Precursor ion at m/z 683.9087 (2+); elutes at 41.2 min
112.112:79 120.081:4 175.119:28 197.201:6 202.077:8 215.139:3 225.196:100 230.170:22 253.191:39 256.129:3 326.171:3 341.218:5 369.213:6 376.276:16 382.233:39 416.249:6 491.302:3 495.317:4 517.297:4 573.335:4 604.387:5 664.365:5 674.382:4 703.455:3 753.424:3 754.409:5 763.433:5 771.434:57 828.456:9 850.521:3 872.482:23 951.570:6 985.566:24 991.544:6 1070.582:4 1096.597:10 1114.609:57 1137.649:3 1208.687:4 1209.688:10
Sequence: [TMT6plex]-WTFVLDK[TMT6plex] [highly likely]
Theoretical neutral mass: 1365.8062 Da; Error: -2.5 ppm; Matched intensity: 14%; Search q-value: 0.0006; Residues whose order the peaks leave open: none
Matched peaks:
230.17 whole tag
376.28 y1
991.54 b6
951.57 y6
416.25 b1
664.37 b3
763.43 b4
604.39 y3
120.08 F immonium
517.30 b2
850.52 y5
491.30 y2
703.46 y4

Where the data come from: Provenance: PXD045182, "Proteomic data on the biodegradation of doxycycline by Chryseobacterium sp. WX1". Material from Chryseobacterium sp. P567 was analysed. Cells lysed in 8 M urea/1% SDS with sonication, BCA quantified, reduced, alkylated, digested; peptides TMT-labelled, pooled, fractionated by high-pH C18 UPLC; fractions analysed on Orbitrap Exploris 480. Recorded for this sample: strain: WX1; material: cells; time: 24 h; medium: doxycycline degradation medium. Proteins were subjected to digestion with trypsin. Mass spectrometer Orbitrap Exploris 480, fragmentation HCD.